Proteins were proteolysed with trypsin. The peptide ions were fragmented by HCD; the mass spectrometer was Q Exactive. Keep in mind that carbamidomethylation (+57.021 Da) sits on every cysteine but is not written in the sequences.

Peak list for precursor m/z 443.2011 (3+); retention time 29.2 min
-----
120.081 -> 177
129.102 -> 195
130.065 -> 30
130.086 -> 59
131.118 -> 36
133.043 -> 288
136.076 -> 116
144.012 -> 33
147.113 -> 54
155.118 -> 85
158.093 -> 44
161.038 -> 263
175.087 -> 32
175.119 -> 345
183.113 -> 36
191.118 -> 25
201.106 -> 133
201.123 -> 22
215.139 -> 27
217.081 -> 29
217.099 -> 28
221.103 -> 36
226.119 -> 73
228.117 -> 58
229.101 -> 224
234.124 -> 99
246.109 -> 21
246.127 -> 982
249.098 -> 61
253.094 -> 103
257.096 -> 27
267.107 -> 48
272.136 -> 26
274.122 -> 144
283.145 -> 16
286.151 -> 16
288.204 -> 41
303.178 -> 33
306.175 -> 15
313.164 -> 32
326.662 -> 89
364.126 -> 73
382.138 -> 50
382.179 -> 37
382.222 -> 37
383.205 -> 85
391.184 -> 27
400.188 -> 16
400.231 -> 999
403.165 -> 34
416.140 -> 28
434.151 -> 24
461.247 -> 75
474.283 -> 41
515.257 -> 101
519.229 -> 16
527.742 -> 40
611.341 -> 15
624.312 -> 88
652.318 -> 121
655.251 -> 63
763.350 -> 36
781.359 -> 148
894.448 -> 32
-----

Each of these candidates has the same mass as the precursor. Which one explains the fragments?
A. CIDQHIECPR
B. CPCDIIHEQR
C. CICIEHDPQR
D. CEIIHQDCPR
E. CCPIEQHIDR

C = CICIEHDPQR.

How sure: confident, 99%
Interpreted peaks: 133.043 -> a1 | 158.093 -> y1-NH3 | 175.119 -> y1 | 226.119 -> internal PQ | 246.127 -> a2 | 249.098 -> internal EH-H2O | 253.094 -> internal HD | 267.107 -> internal EH | 274.122 -> b2 | 286.151 -> y2-NH3 | 303.178 -> y2 | 326.662 -> y5(2+) | 364.126 -> internal EHD-H2O | 382.138 -> internal EHD | 382.179 -> y6-H2O(2+) | 382.222 -> y3-H2O | 383.205 -> y3-NH3 | 391.184 -> y6(2+) | 400.231 -> y3 | 403.165 -> internal CIE | 416.140 -> b3-H2O | 434.151 -> b3 | 515.257 -> y4 | 519.229 -> y8-NH3(2+) | 527.742 -> y8(2+) | 652.318 -> y5 | 763.350 -> y6-H2O | 781.359 -> y6 | 894.448 -> y7